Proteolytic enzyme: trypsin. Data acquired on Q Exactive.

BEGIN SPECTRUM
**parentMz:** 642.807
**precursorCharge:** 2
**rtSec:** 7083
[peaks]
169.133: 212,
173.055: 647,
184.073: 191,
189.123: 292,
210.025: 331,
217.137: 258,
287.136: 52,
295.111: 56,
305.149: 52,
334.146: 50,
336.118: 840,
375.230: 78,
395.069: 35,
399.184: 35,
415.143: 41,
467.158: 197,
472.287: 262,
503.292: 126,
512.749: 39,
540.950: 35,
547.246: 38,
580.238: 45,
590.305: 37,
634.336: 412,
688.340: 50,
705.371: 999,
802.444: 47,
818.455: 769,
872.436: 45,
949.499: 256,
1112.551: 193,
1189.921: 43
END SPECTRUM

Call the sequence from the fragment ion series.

Precursor (2+) at m/z 642.807: neutral mass 1283.599 Da.

y ladder (C-terminus first), start = water + proton (19.018):
y 375.230: +356.212 = a gap, not read here
y 503.292: +128.062 = Q
y 634.336: +131.044 = M
y 705.371: +71.035 = A
y 818.455: +113.084 = L/I
y 949.499: +131.044 = M
y 1112.551: +163.052 = Y
Step from the final y ion to the whole peptide (MH+): 172.06 = a gap (could be D + G, in either order)

b ions: N-terminus first, starting mass one proton (1.007):
b 173.055: +172.048 = a gap (could be D + G, in either order)
b 336.118: +163.063 = Y
b 467.158: +131.040 = M
b 580.238: +113.080 = L/I

Putting the steps together: [172.048]YMLAMQ[356.212]. This is not a full sequence. L is written for L/I.

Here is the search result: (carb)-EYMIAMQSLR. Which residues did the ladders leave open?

- (carb)-E: calculated 172.048, observed 172.048
- SLR: calculated 356.217, observed 356.212
Total: 1283.600 Da calculated, 1283.599 Da from the precursor.

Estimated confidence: 0.90
Explained peaks: 375.230 (y3+), 503.292 (y4+), 634.336 (y5+), 705.371 (y6+), 818.455 (y7+), 949.499 (y8+), 1112.551 (y9+), 173.055 (b1+), 336.118 (b2+), 467.158 (b3+), 580.238 (b4+), 688.340 (y6-NH3+), 295.111 (internal-YM)